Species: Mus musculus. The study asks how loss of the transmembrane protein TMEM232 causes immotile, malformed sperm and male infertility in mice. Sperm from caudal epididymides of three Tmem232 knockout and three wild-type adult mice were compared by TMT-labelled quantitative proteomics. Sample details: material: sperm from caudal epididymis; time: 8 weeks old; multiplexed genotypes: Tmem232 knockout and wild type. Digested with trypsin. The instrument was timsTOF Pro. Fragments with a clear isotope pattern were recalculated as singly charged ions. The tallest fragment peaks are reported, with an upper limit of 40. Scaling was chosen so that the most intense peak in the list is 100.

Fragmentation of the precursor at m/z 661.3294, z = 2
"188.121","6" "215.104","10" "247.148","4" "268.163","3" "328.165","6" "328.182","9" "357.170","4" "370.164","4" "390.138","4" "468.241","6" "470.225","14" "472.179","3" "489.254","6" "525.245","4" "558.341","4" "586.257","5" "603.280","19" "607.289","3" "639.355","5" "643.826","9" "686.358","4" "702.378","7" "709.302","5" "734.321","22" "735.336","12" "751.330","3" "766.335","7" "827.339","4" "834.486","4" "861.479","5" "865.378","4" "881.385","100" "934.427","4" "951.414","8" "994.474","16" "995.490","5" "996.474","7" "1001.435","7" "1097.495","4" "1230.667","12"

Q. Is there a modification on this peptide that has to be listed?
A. No modification to report.

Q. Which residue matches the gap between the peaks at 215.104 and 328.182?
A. The separation is 113.078, consistent with leucine or isoleucine (L/I) at residue mass 113.084.

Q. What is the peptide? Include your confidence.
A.
#1 DVLIFMDQNAR, 0.99

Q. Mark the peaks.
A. 603.280: y5, 734.321: y6, 881.385: y7, 994.474: y8, 215.104: b2, 328.182: b3, 586.257: y5-NH3

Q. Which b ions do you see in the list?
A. b2 and b3.

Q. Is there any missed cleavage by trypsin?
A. Count: 0.

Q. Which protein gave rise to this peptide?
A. Maestro heat-like repeat-containing protein family member 2B (Mroh2b, Q7M6Y6), residues 1299 to 1309.